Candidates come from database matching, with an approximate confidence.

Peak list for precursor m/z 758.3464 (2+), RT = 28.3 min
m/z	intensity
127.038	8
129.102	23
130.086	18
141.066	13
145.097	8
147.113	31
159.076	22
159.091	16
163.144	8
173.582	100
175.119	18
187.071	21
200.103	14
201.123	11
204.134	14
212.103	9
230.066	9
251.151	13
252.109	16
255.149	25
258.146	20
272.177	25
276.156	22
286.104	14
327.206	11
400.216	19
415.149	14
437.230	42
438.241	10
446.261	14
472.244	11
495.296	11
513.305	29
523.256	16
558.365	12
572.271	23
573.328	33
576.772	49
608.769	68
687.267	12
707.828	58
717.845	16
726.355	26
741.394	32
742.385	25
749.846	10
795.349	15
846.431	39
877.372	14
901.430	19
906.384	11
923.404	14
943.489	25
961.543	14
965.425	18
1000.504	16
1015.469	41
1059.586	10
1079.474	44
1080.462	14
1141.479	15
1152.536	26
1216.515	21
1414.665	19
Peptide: WLHNEDQM(ox)AVEK (confidence 0.99)
Modifications: oxidation on M8 | Chemical formula: C65H98N18O22S | Monoisotopic mass: 1514.6824 Da | Cleavages seen: 9 of 11 | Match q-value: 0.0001 | Source protein: Transaldolase (Taldo1, Q93092) | Observed mass: 1514.678 Da | Residues whose order the peaks leave open: W1-L2, E5-D6
Annotated peaks:
127.038	8	?
129.102	23	y1-H2O
130.086	18	y1-NH3
141.066	13	?
145.097	8	?
147.113	31	y1
159.076	22	?
159.091	16	Imm-W
163.144	8	?
173.582	100	?
175.119	18	?
187.071	21	?
200.103	14	?
201.123	11	?
204.134	14	?
212.103	9	?
230.066	9	?
251.151	13	?
252.109	16	?
255.149	25	?
258.146	20	y2-H2O
272.177	25	a2
276.156	22	y2
286.104	14	?
327.206	11	?
400.216	19	?
415.149	14	?
437.230	42	b3
438.241	10	?
446.261	14	y4
472.244	11	?
495.296	11	?
513.305	29	?
523.256	16	?
558.365	12	?
572.271	23	?
573.328	33	?
576.772	49	y10-CH4SO 2+
608.769	68	y10 2+
687.267	12	?
707.828	58	?
717.845	16	?
726.355	26	precursor-CH4SO 2+
741.394	32	?
742.385	25	?
749.846	10	precursor-NH3 2+
795.349	15	b6
846.431	39	?
877.372	14	?
901.430	19	y8-CH4SO
906.384	11	b7-NH3
923.404	14	b7
943.489	25	?
961.543	14	?
965.425	18	y8
1000.504	16	?
1015.469	41	y9-CH4SO
1059.586	10	?
1079.474	44	y9
1080.462	14	?
1141.479	15	b9
1152.536	26	y10-CH4SO
1216.515	21	y10
1414.665	19	?

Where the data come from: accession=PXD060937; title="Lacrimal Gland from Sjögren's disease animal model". Biological source: Mus musculus. The sample: material: lacrimal gland; strain: BALB/c; health: healthy control; time: 38 weeks of age; extract: urea lysate, S-Trap tryptic digest. Protease: trypsin. The instrument was Orbitrap Fusion ETD, and the fragmentation method was HCD.